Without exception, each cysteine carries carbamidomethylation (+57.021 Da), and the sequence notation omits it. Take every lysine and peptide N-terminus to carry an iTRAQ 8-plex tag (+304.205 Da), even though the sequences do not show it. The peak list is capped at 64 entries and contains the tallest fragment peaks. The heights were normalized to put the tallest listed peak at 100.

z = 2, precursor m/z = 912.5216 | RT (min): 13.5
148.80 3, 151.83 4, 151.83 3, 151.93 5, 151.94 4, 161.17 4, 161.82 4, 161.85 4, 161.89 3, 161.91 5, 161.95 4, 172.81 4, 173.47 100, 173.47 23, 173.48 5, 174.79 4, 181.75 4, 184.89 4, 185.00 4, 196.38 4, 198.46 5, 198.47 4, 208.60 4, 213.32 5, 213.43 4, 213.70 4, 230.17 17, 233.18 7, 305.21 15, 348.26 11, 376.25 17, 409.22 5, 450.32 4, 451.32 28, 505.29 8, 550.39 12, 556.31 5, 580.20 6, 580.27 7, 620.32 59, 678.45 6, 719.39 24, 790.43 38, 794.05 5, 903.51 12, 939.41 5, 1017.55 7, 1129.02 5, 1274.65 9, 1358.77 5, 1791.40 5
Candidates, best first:
- AEDVALNEQVK	very strong
Molecular formula: C65[13C]14H134N20[15N]2O26 | Theoretical neutral mass: 1823.0250 Da | Precursor mass error: +2.0 ppm | Cleavages seen: 10 of 10 | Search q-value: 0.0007 | Source protein: Probable 26S proteasome regulatory subunit p28 (NAS6, P50086) | Precursor neutral mass: 1823.029 Da | Residues whose order the peaks leave open: none
Labelled peaks:
148.80 3 [?], 151.83 4 [?], 151.83 3 [?], 151.93 5 [?], 151.94 4 [?], 161.17 4 [?], 161.82 4 [?], 161.85 4 [?], 161.89 3 [?], 161.91 5 [?], 161.95 4 [?], 172.81 4 [?], 173.47 100 [?], 173.47 23 [?], 173.48 5 [?], 174.79 4 [?], 181.75 4 [?], 184.89 4 [?], 185.00 4 [?], 196.38 4 [?], 198.46 5 [?], 198.47 4 [?], 208.60 4 [?], 213.32 5 [?], 213.43 4 [?], 213.70 4 [?], 230.17 17 [?], 233.18 7 [?], 305.21 15 [tag ion], 348.26 11 [a(1)], 376.25 17 [b(1)], 409.22 5 [?], 450.32 4 [?], 451.32 28 [y(1)], 505.29 8 [b(2)], 550.39 12 [y(2)], 556.31 5 [?], 580.20 6 [?], 580.27 7 [?], 620.32 59 [b(3)], 678.45 6 [y(3)], 719.39 24 [b(4)], 790.43 38 [b(5)], 794.05 5 [?], 903.51 12 [b(6)], 939.41 5 [?], 1017.55 7 [b(7)], 1129.02 5 [?], 1274.65 9 [b(9)], 1358.77 5 [?], 1791.40 5 [?]

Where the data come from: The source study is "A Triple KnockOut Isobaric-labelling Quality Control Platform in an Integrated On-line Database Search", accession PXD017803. Material from Saccharomyces cerevisiae was analysed. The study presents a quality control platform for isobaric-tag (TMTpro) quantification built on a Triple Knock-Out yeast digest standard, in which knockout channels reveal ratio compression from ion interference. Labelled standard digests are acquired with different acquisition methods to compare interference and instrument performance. Proteolysis: trypsin. Fragmentation was done with HCD.